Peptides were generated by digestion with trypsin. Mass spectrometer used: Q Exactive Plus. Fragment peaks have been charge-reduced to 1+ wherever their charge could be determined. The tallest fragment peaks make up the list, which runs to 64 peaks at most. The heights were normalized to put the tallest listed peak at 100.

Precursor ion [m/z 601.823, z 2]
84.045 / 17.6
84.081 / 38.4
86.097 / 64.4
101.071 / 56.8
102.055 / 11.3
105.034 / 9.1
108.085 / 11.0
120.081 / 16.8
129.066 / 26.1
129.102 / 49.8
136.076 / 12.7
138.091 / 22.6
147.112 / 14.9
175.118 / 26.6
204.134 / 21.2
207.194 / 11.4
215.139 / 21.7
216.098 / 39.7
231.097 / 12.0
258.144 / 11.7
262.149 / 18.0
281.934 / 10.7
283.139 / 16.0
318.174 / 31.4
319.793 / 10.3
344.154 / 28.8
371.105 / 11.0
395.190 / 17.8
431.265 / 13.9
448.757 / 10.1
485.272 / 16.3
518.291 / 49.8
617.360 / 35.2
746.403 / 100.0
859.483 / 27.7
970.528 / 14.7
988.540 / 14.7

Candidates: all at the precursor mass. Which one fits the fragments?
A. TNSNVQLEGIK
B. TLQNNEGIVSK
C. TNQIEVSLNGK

Option: C; peptide: TNQIEVSLNGK.

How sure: almost certain, 99%
Peak annotations: 746.403 = y7, 86.097 = imm. L/I, 101.071 = imm. Q, 518.291 = y5, 129.102 = y1-H2O, 216.098 = b2, 84.081 = imm. K-NH3, 617.360 = y6, 318.174 = y3, 344.154 = b3, 859.483 = y8, 204.134 = y2, 84.045 = imm. E-H2O, 485.272 = y9-H2O^2, 147.112 = y1, 970.528 = y9-NH3, 431.265 = y4, 102.055 = imm. E